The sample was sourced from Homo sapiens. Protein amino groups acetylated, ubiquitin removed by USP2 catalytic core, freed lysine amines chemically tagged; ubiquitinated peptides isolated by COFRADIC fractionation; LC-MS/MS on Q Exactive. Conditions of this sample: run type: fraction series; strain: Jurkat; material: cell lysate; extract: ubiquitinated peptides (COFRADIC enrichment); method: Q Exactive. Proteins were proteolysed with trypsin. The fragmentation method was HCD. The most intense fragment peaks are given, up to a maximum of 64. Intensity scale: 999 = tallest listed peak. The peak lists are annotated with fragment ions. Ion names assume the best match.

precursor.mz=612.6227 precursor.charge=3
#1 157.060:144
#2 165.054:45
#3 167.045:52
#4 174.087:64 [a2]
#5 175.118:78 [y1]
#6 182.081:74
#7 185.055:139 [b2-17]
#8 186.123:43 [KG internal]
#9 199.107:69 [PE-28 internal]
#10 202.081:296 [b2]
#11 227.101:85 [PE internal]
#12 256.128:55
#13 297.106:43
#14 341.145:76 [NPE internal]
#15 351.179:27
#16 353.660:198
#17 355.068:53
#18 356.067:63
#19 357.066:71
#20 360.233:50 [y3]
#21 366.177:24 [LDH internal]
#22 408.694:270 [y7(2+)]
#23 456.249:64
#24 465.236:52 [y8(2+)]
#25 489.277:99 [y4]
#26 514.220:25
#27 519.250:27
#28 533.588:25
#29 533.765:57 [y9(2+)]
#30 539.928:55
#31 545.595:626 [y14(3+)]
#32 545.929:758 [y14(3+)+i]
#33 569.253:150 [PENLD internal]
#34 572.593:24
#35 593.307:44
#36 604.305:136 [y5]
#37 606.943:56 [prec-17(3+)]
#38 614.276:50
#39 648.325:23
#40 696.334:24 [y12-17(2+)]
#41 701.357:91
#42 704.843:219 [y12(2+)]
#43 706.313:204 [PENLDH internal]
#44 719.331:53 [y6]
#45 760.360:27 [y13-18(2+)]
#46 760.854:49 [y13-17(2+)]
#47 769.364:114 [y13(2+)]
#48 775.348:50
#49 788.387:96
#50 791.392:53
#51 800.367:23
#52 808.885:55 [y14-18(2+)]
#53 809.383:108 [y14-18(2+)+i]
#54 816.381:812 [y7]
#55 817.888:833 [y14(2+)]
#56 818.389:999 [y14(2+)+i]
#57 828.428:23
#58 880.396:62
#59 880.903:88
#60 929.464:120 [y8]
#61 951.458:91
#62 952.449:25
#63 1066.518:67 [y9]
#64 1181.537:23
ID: SNPENLDHLPDDEKGR, confident, 99%
Elemental formula: C75H118N24O30
Error: +0.9 ppm
Cleavages seen: 11 of 15
Protein match: Ubiquitin carboxyl-terminal hydrolase 2 (USP2, O75604)
Location: 382-397